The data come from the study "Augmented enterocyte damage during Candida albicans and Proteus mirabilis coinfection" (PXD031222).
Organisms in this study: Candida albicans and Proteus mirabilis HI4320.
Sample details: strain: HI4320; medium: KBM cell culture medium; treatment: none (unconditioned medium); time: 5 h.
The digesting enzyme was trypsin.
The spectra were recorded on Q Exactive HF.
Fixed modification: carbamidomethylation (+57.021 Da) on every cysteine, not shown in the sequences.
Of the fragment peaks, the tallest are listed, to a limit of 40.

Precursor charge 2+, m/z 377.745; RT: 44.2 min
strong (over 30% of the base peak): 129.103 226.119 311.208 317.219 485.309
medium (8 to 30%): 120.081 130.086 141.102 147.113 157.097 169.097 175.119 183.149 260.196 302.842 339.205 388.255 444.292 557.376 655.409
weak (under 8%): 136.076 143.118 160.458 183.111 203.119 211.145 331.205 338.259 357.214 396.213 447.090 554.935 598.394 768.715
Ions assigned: y1 +K 147.113 | y2 +L 260.196 | y3 +G 317.219 | y4 +A 388.255 | y5 +P 485.309 | y6 +I 598.394 | y7 +G 655.409 | b2 +VG 157.097 | y1-NH3 130.086 | a2 129.103 | int(PA-CO) 141.102 | int(PA) 169.097 | int(IP-CO) 183.149 | int(IP) 211.145 | int(PAG) 226.119 | int(GIPA) 339.205
Likeliest peptide: VGIPAGLK, 0.99
Intensity explained: 69%
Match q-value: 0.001
Measured neutral mass: 753.475 Da
Peptide ends: one end was not made by the enzyme
Order taken from the database: none